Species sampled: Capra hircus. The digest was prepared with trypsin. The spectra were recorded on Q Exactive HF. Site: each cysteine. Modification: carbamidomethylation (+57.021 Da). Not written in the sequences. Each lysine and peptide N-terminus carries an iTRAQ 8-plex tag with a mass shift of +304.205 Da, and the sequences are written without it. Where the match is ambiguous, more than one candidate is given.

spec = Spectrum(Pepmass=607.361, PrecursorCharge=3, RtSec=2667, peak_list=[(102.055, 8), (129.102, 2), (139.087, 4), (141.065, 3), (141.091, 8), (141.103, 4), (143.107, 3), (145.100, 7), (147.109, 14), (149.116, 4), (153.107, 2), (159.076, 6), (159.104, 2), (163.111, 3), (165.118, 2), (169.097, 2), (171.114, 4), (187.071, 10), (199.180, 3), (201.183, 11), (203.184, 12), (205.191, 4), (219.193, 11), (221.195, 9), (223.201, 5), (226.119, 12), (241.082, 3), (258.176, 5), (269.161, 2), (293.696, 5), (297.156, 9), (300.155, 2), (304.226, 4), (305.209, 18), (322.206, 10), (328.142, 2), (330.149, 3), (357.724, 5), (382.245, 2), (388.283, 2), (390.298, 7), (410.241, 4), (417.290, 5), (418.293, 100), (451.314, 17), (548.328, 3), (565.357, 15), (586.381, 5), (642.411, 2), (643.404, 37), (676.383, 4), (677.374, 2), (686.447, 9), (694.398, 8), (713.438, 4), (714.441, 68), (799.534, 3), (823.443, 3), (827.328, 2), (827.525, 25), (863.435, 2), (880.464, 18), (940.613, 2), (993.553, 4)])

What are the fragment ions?
ion	m/z
E immonium	102.055
internal-GE-CO	159.076
internal-PA	169.097
internal-LG	171.114
internal-GE	187.071
internal-PAG	226.119
internal-PAGA	297.156
internal-LGE	300.155
tag ion	305.209
a1	390.298
b1	418.293
y1	451.314
y2-NH3	548.328
y2	565.357
b3	586.381
b4	643.404
y3-H2O	676.383
y3-NH3	677.374
a5	686.447
y3	694.398
b5	714.441
a6	799.534
y4	823.443
b6	827.525
y5-NH3	863.435
y5	880.464
b7	940.613
y6	993.553

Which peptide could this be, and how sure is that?
LPAGALLGEENK, very strong, 99%

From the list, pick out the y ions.
y1, y2, y3, y4, y5 and y6.

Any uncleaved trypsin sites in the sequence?
No missed sites.

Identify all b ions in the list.
b1, b3, b4, b5, b6 and b7.